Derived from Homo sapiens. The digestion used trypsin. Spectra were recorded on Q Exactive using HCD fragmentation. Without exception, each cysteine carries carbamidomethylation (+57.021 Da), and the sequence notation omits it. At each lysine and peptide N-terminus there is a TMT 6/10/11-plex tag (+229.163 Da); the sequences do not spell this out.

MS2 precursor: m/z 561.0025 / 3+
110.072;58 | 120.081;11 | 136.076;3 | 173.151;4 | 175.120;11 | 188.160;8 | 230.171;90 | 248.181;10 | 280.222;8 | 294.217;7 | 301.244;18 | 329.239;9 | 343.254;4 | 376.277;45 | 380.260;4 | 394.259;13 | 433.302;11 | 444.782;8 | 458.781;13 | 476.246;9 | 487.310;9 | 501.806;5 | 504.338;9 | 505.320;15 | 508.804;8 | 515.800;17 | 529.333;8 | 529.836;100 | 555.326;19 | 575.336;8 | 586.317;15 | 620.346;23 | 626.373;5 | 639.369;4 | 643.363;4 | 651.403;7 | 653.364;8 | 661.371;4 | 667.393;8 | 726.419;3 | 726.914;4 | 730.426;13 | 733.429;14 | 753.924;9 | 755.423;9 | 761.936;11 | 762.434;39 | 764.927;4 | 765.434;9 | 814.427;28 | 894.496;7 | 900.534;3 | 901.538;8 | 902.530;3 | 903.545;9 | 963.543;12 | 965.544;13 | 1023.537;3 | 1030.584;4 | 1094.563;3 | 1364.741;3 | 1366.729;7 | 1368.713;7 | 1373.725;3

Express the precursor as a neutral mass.
The value is 1679.986 Da, the product of (m/z − 1.00728) and 3.

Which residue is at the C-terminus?
Lysine (K)

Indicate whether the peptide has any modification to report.
Nope.

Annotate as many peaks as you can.
120.081 (imm F) | 230.171 (whole tag) | 294.217 (b1++) | 376.277 (y1) | 394.259 (b3++) | 458.781 (b4++) | 487.310 (y2-NH3) | 504.338 (y2) | 515.800 (b5++) | 555.326 (precursor-NH3+++) | 651.403 (y3) | 653.364 (b7++) | 765.434 (y4) | 894.496 (y5) | 1023.537 (y6) | 1030.584 (b5) | 1094.563 (y7)

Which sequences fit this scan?
KAEENFQK (near certain)

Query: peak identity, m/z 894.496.
Peak m/z 894.496 -> y5: the last 5 residues (ENFQK), charge 1+.

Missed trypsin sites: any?
1; cleavage was missed after K1.